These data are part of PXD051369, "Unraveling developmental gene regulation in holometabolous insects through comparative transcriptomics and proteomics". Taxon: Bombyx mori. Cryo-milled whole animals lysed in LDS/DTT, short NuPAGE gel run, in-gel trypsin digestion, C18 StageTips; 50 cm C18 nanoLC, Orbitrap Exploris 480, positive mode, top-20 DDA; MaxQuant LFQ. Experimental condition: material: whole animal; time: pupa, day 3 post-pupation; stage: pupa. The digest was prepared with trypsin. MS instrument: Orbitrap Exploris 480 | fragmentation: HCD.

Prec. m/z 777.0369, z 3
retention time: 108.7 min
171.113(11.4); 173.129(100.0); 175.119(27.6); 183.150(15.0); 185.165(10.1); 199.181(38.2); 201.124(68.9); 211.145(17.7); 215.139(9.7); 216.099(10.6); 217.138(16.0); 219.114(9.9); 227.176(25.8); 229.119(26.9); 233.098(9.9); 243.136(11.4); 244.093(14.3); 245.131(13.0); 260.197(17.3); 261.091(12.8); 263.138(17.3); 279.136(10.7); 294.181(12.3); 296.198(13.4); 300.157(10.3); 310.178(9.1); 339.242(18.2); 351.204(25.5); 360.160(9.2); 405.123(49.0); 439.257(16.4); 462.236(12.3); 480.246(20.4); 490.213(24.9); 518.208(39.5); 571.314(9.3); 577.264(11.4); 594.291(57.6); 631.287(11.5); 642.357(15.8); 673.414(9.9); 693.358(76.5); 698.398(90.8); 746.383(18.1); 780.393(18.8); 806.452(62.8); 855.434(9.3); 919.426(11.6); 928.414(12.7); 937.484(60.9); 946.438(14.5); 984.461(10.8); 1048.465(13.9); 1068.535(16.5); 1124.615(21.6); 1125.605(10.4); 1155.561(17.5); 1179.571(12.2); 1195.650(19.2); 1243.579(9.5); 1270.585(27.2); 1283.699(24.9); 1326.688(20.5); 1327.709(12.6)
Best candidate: TVLDAAC[Carbamidomethyl]GTGIDSMMLVNEGFK
Assignment confidence: firm
Lower-ranked matches: none found
Calculated mass: 2328.0800 Da | Backbone bonds with an ion: 13 of 21 | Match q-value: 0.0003 | Protein match: Glycine N-methyltransferase (101738705, A0A8R2M244) | Residues: 61-82 | Organism: Bombyx mori
Ions assigned:
171.113(11.4) int GI; 173.129(100.0) a2; 175.119(27.6) unassigned; 183.150(15.0) unassigned; 185.165(10.1) unassigned; 199.181(38.2) unassigned; 201.124(68.9) b2; 211.145(17.7) unassigned; 215.139(9.7) unassigned; 216.099(10.6) int GTG; 217.138(16.0) int ML-CO; 219.114(9.9) unassigned; 227.176(25.8) unassigned; 229.119(26.9) int LD; 233.098(9.9) unassigned; 243.136(11.4) unassigned; 244.093(14.3) int NE; 245.131(13.0) int ML; 260.197(17.3) unassigned; 261.091(12.8) unassigned; 263.138(17.3) unassigned; 279.136(10.7) unassigned; 294.181(12.3) y2; 296.198(13.4) b3-H2O; 300.157(10.3) int LDA; 310.178(9.1) unassigned; 339.242(18.2) unassigned; 351.204(25.5) y3; 360.160(9.2) unassigned; 405.123(49.0) unassigned; 439.257(16.4) unassigned; 462.236(12.3) y4-H2O; 480.246(20.4) y4; 490.213(24.9) unassigned; 518.208(39.5) unassigned; 571.314(9.3) b6; 577.264(11.4) y5-NH3; 594.291(57.6) y5; 631.287(11.5) unassigned; 642.357(15.8) unassigned; 673.414(9.9) unassigned; 693.358(76.5) y6; 698.398(90.8) unassigned; 746.383(18.1) unassigned; 780.393(18.8) unassigned; 806.452(62.8) y7; 855.434(9.3) unassigned; 919.426(11.6) unassigned; 928.414(12.7) b10-H2O; 937.484(60.9) y8; 946.438(14.5) b10; 984.461(10.8) unassigned; 1048.465(13.9) unassigned; 1068.535(16.5) y9; 1124.615(21.6) unassigned; 1125.605(10.4) unassigned; 1155.561(17.5) y10; 1179.571(12.2) unassigned; 1195.650(19.2) unassigned; 1243.579(9.5) b13-H2O; 1270.585(27.2) y11; 1283.699(24.9) unassigned; 1326.688(20.5) unassigned; 1327.709(12.6) unassigned